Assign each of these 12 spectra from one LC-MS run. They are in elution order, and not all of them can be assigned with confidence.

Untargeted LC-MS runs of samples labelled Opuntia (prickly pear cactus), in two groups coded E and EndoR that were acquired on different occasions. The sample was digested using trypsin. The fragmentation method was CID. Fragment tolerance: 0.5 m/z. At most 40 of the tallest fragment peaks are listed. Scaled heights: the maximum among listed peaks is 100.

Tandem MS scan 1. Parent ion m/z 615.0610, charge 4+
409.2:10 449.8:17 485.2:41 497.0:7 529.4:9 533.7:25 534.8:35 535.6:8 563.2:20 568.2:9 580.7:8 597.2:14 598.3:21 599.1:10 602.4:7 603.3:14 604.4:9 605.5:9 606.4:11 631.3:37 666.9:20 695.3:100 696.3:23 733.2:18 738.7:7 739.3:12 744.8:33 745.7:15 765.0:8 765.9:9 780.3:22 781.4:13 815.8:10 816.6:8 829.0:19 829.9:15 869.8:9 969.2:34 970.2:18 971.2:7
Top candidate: IEEEIAAAAAVGAGGLAFHEHHEK
Probability correct: 90%
Modifications: none
Monoisotopic mass: 2456.2084 Da
Backbone bonds with an ion: 7 of 23
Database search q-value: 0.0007
Stretches of unproven order: I1-A7, G14-K24
Peak annotations: b10++ 485.2, y14+++ 497.0, b11++ 534.8, b12++ 563.2, y17+++ 568.2, y11++ 631.3, y12++ 666.9, y13++ 695.3, y14++ 744.8, y15++ 780.3, y16++ 815.8

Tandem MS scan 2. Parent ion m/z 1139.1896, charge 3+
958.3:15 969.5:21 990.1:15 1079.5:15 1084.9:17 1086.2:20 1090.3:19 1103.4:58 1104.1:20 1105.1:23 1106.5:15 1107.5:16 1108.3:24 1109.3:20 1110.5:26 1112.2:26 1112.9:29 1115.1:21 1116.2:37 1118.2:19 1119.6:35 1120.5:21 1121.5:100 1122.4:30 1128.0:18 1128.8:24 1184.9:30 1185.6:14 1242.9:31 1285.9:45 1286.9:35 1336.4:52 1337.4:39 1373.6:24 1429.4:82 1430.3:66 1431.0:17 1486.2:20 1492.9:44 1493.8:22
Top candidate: DNLTLWTSDLPEDGGDENAKTEESKPAAPEGQ with an M+1 precursor
Probability correct: 90%
Modifications: none
Monoisotopic mass: 3413.5383 Da
Backbone bonds with an ion: 9 of 31
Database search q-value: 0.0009
Stretches of unproven order: D1-T4, L10-D13, G14-K25, P26-G31
Peak annotations: y19++ 958.3, b31+++ 1090.3, y23++ 1184.9, y24++ 1242.9, y25++ 1285.9, y26++ 1336.4, b25++ 1373.6, y27++ 1429.4, y28++ 1486.2

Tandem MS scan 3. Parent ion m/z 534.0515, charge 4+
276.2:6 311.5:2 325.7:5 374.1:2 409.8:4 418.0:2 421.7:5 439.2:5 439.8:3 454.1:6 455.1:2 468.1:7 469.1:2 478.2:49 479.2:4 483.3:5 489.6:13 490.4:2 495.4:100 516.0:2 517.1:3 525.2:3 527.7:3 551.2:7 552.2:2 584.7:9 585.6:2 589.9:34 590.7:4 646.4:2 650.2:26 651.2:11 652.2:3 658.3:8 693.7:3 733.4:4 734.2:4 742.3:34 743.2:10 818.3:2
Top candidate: KLVLPVPAFNVIN(deam)GGSHAGNK
Probability correct: 75%
Other contenders: KLVLPVPAFNVINGGSHAGN(deam)K (5%); KIVLPVPAFNVINGGSHAGN(deam)K (5%)
Peak annotations, assuming the first: b4+ 454.1, b4+ iso1 455.1, y10++ 478.2, y15-NH3+++ or y15-H2O+++ 489.6, y15+++ 495.4, y11++ 527.7, b5+ 551.2, b5+ iso1 552.2, y12++ 584.7, b11++ 589.9, b12++ 646.4, b6+ 650.2, b6+ iso1 651.2, y13++ 658.3, y14++ 693.7, y15++ 742.3, b8+ 818.3

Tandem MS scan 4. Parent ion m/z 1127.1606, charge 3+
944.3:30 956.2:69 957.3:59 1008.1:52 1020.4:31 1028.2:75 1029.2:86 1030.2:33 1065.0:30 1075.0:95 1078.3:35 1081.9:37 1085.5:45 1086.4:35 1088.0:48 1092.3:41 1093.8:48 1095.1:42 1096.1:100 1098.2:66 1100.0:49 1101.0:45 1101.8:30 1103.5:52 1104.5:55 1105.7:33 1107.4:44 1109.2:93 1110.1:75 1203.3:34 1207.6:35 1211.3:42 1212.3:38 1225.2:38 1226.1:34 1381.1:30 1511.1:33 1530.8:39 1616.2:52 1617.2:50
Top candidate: LGDLM(ox)NESHYSC(cam)SVLYEC(cam)SC(cam)PELEELVK with an M+2 precursor
Probability correct: 45%
Peak annotations: b17++ 1008.1, b18++ 1088.0, b23++ 1381.1, b27++ 1616.2

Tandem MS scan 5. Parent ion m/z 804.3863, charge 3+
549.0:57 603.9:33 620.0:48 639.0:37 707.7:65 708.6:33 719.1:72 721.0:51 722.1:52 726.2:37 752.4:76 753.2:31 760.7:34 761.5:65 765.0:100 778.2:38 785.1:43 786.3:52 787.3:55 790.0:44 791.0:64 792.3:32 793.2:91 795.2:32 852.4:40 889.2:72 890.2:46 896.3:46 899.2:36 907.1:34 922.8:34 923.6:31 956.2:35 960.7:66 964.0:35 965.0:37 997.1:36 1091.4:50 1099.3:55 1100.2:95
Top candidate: IVESPC(cam)VLVTGEYGWTANMER
Probability correct: 80%
Peak annotations: y4+ 549.0, y5+ 620.0, y12++ 707.7, y6+ 721.0, b7+ 785.1, b16++ 896.3, y7+ 907.1, y19++ 1100.2

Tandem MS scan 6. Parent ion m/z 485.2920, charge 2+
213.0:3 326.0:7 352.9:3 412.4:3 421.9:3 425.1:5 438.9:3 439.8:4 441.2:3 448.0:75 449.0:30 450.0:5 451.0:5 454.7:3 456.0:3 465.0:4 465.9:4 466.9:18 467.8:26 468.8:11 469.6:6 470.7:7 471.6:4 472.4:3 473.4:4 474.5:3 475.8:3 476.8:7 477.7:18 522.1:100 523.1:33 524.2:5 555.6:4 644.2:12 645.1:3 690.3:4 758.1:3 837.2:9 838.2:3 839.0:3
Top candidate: IVLPVPAFN
Probability correct: 45%
Other contenders: LVLPVPAFN (45%)
I/L variants: identical fragment masses.
Peak annotations, assuming the first: b2+ 213.0, b3+ 326.0, y4+ 448.0, y4+ iso1 449.0, b5+ 522.1, b5+ iso1 523.1, y6+ 644.2, y6+ iso1 645.1, b7+ 690.3, b8+ 837.2, b8+ iso1 838.2

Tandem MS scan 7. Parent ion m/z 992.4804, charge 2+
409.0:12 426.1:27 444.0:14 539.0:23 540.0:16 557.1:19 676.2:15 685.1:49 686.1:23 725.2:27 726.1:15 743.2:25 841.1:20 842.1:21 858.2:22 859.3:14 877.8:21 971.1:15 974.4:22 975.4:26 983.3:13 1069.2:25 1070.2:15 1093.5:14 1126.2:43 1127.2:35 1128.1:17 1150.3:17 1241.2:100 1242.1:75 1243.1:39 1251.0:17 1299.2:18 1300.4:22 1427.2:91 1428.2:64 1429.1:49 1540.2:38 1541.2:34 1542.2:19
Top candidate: TQTIIWN(deam)GPMGVFEFDK
Probability correct: 98%
Modifications: deamidation on N7
Monoisotopic mass: 1982.9448 Da
Backbone bonds with an ion: 8 of 16
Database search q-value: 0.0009
Stretches of unproven order: T1-Q2, T3-I4, P9-V12, F13-E14, F15-K17
Peak annotations: y3+ 409.0, b4-H2O+ 426.1, b4+ 444.0, b5-H2O+ 539.0, b5+ 557.1, y5+ 685.1, y5+ iso1 686.1, b6-H2O+ 725.2, b6+ 743.2, y7+ or b7-NH3+ 841.1, b7+ 858.2, b7+ iso1 859.3, y15++ 877.8, precursor-H2O++ 983.3, y9+ 1069.2, y9+ iso1 1070.2, y10+ 1126.2, y10+ iso1 1127.2, y11+ 1241.2, y11+ iso1 1242.1, b12+ 1299.2, y12+ 1427.2, y12+ iso1 1428.2

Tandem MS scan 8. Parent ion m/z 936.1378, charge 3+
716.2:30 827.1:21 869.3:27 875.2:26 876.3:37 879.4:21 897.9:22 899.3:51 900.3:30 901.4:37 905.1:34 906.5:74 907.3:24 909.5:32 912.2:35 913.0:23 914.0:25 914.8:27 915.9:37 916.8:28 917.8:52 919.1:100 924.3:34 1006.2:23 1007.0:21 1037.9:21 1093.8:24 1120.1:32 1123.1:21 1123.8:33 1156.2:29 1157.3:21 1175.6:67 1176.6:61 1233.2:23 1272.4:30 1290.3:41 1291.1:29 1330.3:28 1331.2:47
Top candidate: ILNDPELMAAFKDPEVM(ox)AALQDVMK with an M+1 precursor
Probability correct: 40%
Other contenders: ILNDPELM(ox)AAFKDPEVMAALQDVMK with an M+1 precursor (25%)
The doubt is over which residue is modified.
Peak annotations, assuming the first: y15++ 869.3, y16++ 905.1, y18++ 1006.2, b20++ 1093.8, y21++ 1175.6, y22++ 1233.2, y23++ 1290.3, b24++ 1330.3

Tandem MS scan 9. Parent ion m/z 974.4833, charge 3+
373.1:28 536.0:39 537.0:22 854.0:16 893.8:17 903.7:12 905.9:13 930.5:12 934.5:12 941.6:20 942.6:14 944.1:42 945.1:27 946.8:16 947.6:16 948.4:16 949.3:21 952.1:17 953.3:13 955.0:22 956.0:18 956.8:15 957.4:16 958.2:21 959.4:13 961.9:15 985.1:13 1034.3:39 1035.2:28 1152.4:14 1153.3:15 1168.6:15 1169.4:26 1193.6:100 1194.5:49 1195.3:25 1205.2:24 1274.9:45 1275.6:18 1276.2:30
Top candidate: VIENAN(deam)VIMATYEDPLLGDVQVYPEK
Probability correct: 25%
Other contenders: VIEN(deam)ANVIMATYEDPLLGDVQVYPEK (25%)
The doubt is over which residue is modified.
Peak annotations, assuming the first: y3+ 373.1, y4+ 536.0, b17++ 944.1, a9+ 957.4, y9+ or y18++ 1034.3, b22++ 1193.6, b23++ 1274.9

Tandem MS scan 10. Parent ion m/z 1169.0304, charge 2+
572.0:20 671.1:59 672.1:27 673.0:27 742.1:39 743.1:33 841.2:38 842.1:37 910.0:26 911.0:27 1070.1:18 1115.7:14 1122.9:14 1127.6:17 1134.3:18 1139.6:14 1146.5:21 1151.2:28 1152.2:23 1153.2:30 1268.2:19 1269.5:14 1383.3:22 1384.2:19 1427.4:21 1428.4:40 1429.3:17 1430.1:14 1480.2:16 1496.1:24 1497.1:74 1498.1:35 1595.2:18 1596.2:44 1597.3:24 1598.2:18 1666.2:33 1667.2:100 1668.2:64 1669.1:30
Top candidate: none found

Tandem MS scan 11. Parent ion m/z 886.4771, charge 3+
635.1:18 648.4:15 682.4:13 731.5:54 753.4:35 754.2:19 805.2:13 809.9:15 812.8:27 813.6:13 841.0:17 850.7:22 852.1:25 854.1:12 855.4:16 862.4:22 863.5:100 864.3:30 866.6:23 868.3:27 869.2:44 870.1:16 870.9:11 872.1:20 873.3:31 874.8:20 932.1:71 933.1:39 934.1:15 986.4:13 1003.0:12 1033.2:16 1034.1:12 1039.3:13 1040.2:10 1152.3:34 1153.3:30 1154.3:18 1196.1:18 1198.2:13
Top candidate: LLIDNVEELLPIVYTPTVGEACQK
Probability correct: 90%
Modifications: none
Monoisotopic mass: 2656.4034 Da
Backbone bonds with an ion: 8 of 23
Stretches of unproven order: L1-E8, P11-I12, P16-V18, G19-K24
Peak annotations: y6+ 635.1, y12++ 648.4, b13++ 731.5, y14++ 753.4, y15++ 809.9, b14++ 812.8, b15++ 863.5, y16++ 866.6, y9+ 932.1, y9+ iso1 933.1, b18-H2O++ 1003.0, y10+ 1033.2, y10+ iso1 1034.1, b9+ 1039.3, b9+ iso1 1040.2, b10+ 1152.3, b10+ iso1 1153.3, y11+ 1196.1

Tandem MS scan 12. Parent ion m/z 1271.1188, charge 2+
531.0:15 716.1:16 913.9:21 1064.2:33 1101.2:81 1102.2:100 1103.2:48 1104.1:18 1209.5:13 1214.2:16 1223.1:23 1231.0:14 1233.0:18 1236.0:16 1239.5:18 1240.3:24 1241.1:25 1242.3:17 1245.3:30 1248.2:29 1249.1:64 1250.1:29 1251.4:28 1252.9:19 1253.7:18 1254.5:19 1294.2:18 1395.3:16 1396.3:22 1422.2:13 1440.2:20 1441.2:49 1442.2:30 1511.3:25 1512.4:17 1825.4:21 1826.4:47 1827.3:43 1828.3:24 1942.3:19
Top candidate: SLDVWDPFADFFPSTTALSAPTR
Probability correct: 80%
Peak annotations: y5+ 531.0, b6+ 716.1, y19++ 1064.2, y11+ 1101.2, y12+ 1248.2, y13+ 1395.3, b12-H2O+ 1422.2, b12+ 1440.2, b16+ 1826.4, b16+ iso1 1827.3